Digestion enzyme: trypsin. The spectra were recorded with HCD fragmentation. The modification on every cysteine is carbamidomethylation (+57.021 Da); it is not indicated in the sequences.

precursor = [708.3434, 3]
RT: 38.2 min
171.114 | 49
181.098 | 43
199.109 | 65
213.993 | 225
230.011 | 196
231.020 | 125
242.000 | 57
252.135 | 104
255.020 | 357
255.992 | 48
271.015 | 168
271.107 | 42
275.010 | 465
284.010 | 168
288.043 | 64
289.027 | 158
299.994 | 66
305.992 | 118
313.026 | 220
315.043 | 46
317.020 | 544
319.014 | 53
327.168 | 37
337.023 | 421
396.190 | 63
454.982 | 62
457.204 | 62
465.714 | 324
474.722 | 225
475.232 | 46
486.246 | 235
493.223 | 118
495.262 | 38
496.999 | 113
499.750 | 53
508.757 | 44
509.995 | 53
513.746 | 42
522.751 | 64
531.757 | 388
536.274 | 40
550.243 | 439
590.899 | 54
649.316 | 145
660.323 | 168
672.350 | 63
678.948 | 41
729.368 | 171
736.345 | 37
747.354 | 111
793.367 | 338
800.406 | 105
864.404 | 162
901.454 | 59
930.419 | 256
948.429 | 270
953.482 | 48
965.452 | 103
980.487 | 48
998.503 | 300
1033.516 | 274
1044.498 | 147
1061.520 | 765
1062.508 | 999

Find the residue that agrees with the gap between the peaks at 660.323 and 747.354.
The two peaks differ by 87.031; this matches serine (S), residue mass 87.032.

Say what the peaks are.
- y_5, 493.223
- y_6 +G, 550.243
- y_7 +V, 649.316
- y_8 +S, 736.345
- y_9 +G, 793.367
- y_10 +A, 864.404
- y_11 +T, 965.452
- y_12 +P, 1062.508
- y_12(2+), 531.757
- b_6, 660.323
- b_7 +S, 747.354
- b_9 +NS, 948.429
- b_9(2+), 474.722
- b_10 +L, 1061.520
- y_6-64, 486.246
- y_8-64, 672.350
- y_9-64, 729.368
- y_10-64, 800.406
- y_11-64, 901.454
- y_12-64, 998.503
- b_9-18, 930.419
- b_9-18(2+), 465.714
- b_10-17, 1044.498
- b_10-17(2+), 522.751
- a_10, 1033.516
- int(PT-28), 171.114
- int(PT-18), 181.098
- int(PT), 199.109
- int(PTAG), 327.168

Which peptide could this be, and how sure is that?
NRGFGQSNSLPTAGSVGGGM[Oxidation]GR, 99%

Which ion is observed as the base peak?
The identity of the m/z 1062.508 peak is y_12: the last 12 residues (PTAGSVGGGMGR), charge 1+.